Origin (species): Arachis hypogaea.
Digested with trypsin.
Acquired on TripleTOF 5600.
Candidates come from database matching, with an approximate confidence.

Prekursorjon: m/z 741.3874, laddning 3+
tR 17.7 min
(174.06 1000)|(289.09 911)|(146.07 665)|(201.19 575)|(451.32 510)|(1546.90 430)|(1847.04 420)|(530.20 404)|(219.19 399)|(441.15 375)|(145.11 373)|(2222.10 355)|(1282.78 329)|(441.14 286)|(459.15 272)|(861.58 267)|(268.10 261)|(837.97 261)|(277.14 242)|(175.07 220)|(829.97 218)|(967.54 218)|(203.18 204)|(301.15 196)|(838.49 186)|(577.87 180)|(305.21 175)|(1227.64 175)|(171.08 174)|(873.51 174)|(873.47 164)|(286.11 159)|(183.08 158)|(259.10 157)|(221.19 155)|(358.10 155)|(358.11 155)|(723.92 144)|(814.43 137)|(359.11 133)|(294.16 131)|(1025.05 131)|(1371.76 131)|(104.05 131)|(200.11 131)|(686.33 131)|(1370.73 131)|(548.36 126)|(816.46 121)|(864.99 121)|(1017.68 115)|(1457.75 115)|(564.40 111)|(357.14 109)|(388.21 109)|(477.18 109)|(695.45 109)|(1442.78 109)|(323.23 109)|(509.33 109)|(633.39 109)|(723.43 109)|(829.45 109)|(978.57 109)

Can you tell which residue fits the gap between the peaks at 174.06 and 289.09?
The gap comes to 115.03. The residue that fits is aspartate (D), residue mass 115.03.

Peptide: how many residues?
Peptide length = 16 residues.

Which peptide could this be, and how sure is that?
{"(+42.01)-MDSTAQTYQHRPLSIK(+304.21)": "firm"}

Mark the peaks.
* 104.05 = imm M
* 146.07 = a1
* 174.06 = b1
* 289.09 = b2
* 301.15 = internal TAQ
* 358.11 = b3-H2O
* 451.32 = y1
* 459.15 = b4-H2O
* 509.33 = y6++
* 530.20 = b5-H2O
* 564.40 = y2
* 577.87 = y7++
* 633.39 = y8-NH3++
* 723.43 = y9++
* 837.97 = y11++
* 861.58 = y5
* 864.99 = y12-NH3++
* 873.51 = y12++
* 967.54 = y14++
* 1017.68 = y6
* 1025.05 = y15++
* 1282.78 = y8
* 1546.90 = y10
* 1847.04 = y13

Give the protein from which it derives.
WPP domain-containing protein (Ahy_B02g059146, A0A445AG80), residues 1 to 16 (other genes whose proteins hold it: 1).

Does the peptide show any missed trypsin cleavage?
No missed cleavages.

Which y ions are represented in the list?
y1, y2, y5, y6, y7, y8, y9, y10, y11, y12, y13, y14 and y15.

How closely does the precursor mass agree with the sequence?
Calculated m/z: 741.3895; error: -2.9 ppm.